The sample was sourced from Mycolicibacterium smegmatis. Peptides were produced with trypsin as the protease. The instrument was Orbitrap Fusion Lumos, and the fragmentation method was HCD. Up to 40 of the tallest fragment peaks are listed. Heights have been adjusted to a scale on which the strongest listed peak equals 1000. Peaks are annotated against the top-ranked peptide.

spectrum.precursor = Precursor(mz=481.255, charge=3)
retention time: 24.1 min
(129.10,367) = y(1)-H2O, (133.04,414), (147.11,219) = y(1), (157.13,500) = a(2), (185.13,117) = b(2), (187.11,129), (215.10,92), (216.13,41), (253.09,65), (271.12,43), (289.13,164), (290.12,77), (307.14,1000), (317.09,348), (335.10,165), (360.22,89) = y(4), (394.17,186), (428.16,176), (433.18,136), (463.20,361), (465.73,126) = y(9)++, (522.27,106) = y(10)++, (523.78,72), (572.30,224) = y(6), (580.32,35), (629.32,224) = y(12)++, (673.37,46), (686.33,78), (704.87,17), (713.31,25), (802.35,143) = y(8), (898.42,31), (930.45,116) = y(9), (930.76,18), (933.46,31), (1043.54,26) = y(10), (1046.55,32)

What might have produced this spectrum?
ALDVIKDDPDAAAK
Confidence: 0.99

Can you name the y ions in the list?
y1, y4, y6, y8, y9, y10 and y12.

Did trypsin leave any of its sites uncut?
The number of missed sites is 1: after K6.

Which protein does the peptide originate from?
Extracellular solute-binding protein, family protein 3 (MSMEG_0114, A0QNP2), residues 245 to 258.